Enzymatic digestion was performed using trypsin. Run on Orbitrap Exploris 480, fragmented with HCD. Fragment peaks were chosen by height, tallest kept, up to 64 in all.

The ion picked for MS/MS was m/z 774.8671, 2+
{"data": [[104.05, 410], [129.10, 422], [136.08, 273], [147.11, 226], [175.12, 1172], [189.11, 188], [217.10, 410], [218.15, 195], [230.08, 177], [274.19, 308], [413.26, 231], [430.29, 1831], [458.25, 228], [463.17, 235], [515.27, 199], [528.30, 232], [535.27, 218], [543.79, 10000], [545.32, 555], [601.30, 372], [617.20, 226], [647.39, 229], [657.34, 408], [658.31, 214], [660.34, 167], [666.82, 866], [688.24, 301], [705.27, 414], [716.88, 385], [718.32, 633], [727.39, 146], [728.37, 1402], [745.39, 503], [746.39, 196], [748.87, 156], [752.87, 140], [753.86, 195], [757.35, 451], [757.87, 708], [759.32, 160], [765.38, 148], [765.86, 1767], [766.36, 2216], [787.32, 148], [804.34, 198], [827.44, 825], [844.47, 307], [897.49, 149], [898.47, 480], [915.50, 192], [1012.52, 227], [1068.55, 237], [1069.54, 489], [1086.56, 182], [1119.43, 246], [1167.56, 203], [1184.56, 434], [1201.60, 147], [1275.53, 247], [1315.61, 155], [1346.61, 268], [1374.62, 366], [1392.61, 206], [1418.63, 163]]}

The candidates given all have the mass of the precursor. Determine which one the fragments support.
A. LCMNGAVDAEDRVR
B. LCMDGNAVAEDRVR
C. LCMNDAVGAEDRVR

Pick B, LCMDGNAVAEDRVR. Compare the matched b and y ions: 14 for A, 21 for B and 14 for C.

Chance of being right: 0.99
Peak assignments:
  175.12 y1
  274.19 y2
  430.29 y3
  545.32 y4
  745.39 y6
  844.47 y7
  915.50 y8
  458.25 y8^2
  515.27 y9^2
  1086.56 y10
  543.79 y10^2
  1201.60 y11
  601.30 y11^2
  666.82 y12^2
  718.32 y13^2
  217.10 b2
  463.17 b4
  705.27 b7
  804.34 b8
  1119.43 b11
  1374.62 b13
  413.26 y3-17
  657.34 y5-17
  727.39 y6-18
  728.37 y6-17
  827.44 y7-17
  897.49 y8-18
  898.47 y8-17
  1012.52 y9-17
  1068.55 y10-18
  1069.54 y10-17
  535.27 y10-17^2
  1184.56 y11-17
  1315.61 y12-17
  658.31 y12-17^2
  617.20 b6-17
  688.24 b7-17
  787.32 b8-17
  189.11 a2
  765.86 prec-18^2
  766.36 prec-17^2
  104.05 M immonium